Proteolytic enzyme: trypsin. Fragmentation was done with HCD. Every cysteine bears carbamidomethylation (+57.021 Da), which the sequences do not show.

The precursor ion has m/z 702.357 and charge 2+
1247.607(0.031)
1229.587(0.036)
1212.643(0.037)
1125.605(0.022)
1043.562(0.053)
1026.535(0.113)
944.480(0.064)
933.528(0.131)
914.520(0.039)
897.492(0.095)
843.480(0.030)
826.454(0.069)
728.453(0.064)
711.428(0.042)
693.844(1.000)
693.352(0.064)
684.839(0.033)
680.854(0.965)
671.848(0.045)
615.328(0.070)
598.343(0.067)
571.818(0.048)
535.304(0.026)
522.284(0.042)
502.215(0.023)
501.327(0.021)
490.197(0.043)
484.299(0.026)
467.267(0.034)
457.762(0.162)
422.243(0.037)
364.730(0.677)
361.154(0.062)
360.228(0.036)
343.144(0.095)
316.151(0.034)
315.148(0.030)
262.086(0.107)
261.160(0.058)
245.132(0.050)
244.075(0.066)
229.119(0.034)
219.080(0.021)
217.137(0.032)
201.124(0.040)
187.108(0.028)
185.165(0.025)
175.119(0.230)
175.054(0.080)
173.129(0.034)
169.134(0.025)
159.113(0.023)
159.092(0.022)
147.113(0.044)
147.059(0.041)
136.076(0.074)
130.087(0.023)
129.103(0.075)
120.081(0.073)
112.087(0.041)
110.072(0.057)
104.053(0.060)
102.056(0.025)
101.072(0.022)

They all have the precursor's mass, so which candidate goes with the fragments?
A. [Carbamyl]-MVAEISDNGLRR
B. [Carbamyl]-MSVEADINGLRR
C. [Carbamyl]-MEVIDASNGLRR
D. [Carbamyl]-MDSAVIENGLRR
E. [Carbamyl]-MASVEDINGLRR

B = [Carbamyl]-MSVEADINGLRR. b and y ions matched to peaks: 5 for A, 16 for B, 5 for C, 5 for D and 9 for E.

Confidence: 99%
Marked peaks: 102.056: Imm-E | 104.053: Imm-M | 112.087: Imm-R-NH3 | 147.059: a1 | 159.113: int(SV-CO) | 175.054: b1 | 175.119: y1 | 187.108: int(SV) | 201.124: int(VE-CO) | 229.119: int(VE) | 244.075: b2-H2O | 262.086: b2 | 316.151: int(SVE) | 343.144: b3-H2O | 361.154: b3 | 364.730: y6 2+ | 422.243: y7 2+ | 457.762: y8 2+ | 484.299: y4-NH3 | 490.197: b4 | 501.327: y4 | 522.284: y9 2+ | 571.818: y10 2+ | 598.343: y5-NH3 | 693.352: precursor-H2O 2+ | 693.844: precursor-NH3 2+ | 711.428: y6-NH3 | 728.453: y6 | 826.454: y7-NH3 | 843.480: y7 | 897.492: y8-NH3 | 914.520: y8 | 1026.535: y9-NH3 | 1043.562: y9 | 1125.605: y10-NH3 | 1212.643: y11-NH3 | 1229.587: b11